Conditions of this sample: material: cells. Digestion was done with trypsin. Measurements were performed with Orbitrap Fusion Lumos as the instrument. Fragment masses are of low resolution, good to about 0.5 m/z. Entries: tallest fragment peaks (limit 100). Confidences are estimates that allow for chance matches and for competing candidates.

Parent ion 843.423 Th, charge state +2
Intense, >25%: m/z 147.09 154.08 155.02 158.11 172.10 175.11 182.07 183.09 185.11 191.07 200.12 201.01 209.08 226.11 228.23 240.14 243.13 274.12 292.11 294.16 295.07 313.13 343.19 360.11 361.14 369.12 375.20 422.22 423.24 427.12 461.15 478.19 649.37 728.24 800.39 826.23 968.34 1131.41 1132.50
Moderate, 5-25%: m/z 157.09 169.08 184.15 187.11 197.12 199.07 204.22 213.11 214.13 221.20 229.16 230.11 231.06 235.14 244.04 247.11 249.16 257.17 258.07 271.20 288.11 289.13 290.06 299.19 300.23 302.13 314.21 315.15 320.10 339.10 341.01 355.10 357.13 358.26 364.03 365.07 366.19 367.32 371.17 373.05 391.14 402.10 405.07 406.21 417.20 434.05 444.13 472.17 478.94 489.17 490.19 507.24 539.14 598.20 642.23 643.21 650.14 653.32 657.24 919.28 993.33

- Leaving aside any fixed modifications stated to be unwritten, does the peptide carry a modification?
  Negative.

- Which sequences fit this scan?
    QALNKYGFDAAFGGAR	99%

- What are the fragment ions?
  157.09 y1-H2O; 172.10 a2; 175.11 y1; 182.07 b2-H2O; 183.09 b2-NH3; 200.12 b2; 295.07 b3-H2O; 313.13 b3; 360.11 y4; 427.12 b4; 489.17 y5-H2O; 507.24 y5; 649.37 y7; 968.34 y10; 1131.41 y11; 1132.50 y11 isotope

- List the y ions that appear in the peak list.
  y1, y4, y5, y7, y10 and y11.

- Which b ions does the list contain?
  b2, b3 and b4.